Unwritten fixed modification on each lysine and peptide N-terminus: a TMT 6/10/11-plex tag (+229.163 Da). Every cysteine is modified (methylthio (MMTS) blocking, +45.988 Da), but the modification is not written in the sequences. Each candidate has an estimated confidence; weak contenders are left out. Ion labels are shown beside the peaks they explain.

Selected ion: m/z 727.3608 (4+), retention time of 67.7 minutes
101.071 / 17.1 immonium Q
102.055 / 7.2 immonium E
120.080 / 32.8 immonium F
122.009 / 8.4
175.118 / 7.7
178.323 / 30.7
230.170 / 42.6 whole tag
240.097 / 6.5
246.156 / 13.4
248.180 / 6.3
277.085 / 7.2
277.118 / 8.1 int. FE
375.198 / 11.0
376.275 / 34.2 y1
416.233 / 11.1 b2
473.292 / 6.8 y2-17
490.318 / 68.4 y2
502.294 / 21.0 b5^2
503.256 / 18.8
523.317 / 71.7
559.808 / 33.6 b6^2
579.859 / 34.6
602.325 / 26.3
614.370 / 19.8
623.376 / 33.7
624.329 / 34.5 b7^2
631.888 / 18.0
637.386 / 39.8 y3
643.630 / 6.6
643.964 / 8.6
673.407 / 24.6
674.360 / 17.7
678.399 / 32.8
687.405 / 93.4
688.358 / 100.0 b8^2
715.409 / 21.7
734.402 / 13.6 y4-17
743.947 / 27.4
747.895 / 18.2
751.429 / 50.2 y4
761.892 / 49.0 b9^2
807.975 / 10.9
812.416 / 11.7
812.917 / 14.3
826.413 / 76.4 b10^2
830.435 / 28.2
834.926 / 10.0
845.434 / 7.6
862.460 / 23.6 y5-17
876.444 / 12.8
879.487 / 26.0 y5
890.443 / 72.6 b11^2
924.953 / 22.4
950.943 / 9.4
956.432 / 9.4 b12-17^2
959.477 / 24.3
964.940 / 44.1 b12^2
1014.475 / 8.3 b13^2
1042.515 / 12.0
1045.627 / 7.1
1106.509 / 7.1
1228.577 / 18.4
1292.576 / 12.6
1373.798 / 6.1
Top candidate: ADETKDEQFEQCVQNFNK
How sure: 99%
Other contenders: none
Formula: C116[13C]12H199N28[15N]3O41S2
Intensity explained: 52%
Bonds covered: 14 of 17
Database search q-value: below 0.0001
From protein: Myc box-dependent-interacting protein 1 (Bin1, O08539)
Residues: 36-53
Organism: Mus musculus
Measured neutral mass: 2905.414 Da
Residues the ladder does not order: A1-D2, E3-K5
Probable second peptide in the scan: KLETDISQIQGEM[+15.9949]EDIVQEAR (4+), giving y1 175.118; y2 246.156; y3 375.198; y4 503.256; y5 602.325; y6 715.409; y7 830.435; y8 959.477; b5 1045.627; y9 1106.509; y11 1292.576; b8 1373.798

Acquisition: Sample origin: Mus musculus. Sample details: strain: C57BL/6J; material: quadriceps muscle; extract: TiO2 phosphopeptide enrichment (acetyl-lysine flow-through); sex: female; mixed groups: young, aged, aged + Corylin, pooled reference. The digest was prepared with trypsin. The instrument used was Orbitrap Fusion Lumos.